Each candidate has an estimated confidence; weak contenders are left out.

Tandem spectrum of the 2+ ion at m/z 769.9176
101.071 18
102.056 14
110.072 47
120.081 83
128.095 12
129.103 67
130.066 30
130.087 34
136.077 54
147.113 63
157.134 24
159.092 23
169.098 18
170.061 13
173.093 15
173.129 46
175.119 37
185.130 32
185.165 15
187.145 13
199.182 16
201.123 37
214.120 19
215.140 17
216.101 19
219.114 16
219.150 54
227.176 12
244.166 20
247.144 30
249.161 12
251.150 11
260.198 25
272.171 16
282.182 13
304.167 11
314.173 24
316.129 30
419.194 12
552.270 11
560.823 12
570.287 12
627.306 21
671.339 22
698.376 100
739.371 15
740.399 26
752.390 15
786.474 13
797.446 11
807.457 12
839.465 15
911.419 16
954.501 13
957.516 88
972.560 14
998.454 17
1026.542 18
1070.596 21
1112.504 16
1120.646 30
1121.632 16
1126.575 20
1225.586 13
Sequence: FVGDPALVLN(deam)DIHK - 0.90
Modified residues: deamidation on N10
Elemental formula: C71H111N17O21
Theoretical neutral mass: 1537.8140 Da
Mass error: +4.3 ppm
Order not fixed by the main ion series: F1-V2, P5-L7, N10-H13
Ions assigned: 110.07: imm. H, 120.08: imm. F, 129.10: y1-H2O, 130.09: y1-NH3, 147.11: y1, 219.15: a2, 247.14: b2, 282.18: internal PAL, 304.17: b3, 419.19: b4, 560.82: y10++, 627.31: y5, 740.40: y6, 839.47: y7, 1120.65: y10

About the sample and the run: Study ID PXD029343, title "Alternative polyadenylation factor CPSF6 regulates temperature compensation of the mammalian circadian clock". Source species: Homo sapiens. Conditions of this sample: strain: U-2 OS; material: cells. Cleaved with trypsin. Which instrument and fragmentation? Q Exactive HF and HCD.